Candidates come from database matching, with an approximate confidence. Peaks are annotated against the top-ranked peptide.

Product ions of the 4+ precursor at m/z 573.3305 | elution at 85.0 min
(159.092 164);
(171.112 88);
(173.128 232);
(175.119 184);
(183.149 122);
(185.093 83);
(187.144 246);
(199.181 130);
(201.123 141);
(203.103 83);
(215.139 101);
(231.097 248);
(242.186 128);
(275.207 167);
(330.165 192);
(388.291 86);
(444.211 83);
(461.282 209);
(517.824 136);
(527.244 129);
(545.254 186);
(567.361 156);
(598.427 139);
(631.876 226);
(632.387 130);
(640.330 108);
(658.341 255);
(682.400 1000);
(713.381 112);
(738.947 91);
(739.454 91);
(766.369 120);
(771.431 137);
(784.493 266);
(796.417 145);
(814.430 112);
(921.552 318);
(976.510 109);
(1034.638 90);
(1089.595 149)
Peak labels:
275.207  y2 +KK
388.291  y3 +I
598.427  y5 +PI
784.493  y7 +GE
921.552  y8 +H
461.282  y8++
1034.638  y9 +I
517.824  y9++
567.361  y10++ +V
631.876  y11++ +E
682.400  y12++ +T
738.947  y13++ +I
713.381  b6
814.430  b7 +T
796.417  b7-H2O
242.186  a2
187.144  int. TI-CO
203.103  int. ET-CO
215.139  int. TI
231.097  int. ET
330.165  int. TEV
444.211  int. KEGE
739.454  y13++ isotope
ID: [+43.0058]-LIKEGETITEVIHGEPIIKK
ID confidence: 0.99
Other candidates: nothing close
Mods: carbamylation on the N-terminus
Chemical formula: C103H176N26O32
Error: -0.7 ppm
From protein: Periostin (POSTN, Q15063)
Protein positions: 713-732
Organism: Homo sapiens
Order taken from the database: L1-E6, G14-E15, P16-I17

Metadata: Origin (species): Homo sapiens. Sample details: material: lung tissue; clinical group: adjacent non-malignant lung tissue; method: nanoLC-MS/MS, Q Exactive Plus, data-dependent, label-free. Digestion protease: trypsin. Frag. method: HCD.